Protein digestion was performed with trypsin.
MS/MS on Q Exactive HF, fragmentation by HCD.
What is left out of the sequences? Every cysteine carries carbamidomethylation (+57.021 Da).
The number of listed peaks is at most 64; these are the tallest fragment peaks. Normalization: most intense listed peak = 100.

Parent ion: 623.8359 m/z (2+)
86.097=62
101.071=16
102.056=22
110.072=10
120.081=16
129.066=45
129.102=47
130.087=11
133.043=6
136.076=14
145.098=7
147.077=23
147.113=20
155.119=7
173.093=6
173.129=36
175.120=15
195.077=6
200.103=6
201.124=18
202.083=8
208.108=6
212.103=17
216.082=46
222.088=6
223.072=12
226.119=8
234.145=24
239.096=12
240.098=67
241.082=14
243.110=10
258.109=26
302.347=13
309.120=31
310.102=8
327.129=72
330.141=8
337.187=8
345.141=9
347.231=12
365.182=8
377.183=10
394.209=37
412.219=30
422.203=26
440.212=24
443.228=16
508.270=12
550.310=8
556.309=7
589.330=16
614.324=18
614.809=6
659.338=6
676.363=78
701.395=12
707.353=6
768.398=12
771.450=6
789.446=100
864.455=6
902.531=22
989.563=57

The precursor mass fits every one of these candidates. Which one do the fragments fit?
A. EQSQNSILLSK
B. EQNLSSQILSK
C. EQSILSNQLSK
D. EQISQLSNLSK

Answer C: EQSILSNQLSK. Matched b and y ions stand at 7 for A, 5 for B, 10 for C and 6 for D.

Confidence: near certain
Fragment matches: 789.446 is y7, 676.363 is y6, 327.129 is b3-H2O, 240.098 is b2-H2O, 86.097 is immonium L/I, 989.563 is y9, 129.102 is y1-H2O, 173.129 is internal SI-CO, 258.109 is b2, 234.145 is y2, 440.212 is b4-H2O, 102.056 is a1, 902.531 is y8, 147.113 is y1, 201.124 is internal SI, 101.071 is immonium Q, 589.330 is y5, 443.228 is internal LSNQ, 241.082 is b2-NH3, 347.231 is y3, 130.087 is y1-NH3, 243.110 is internal NQ, 345.141 is b3, 202.083 is internal SN, 550.310 is y10-H2O++, 330.141 is internal SNQ, 659.338 is y6-NH3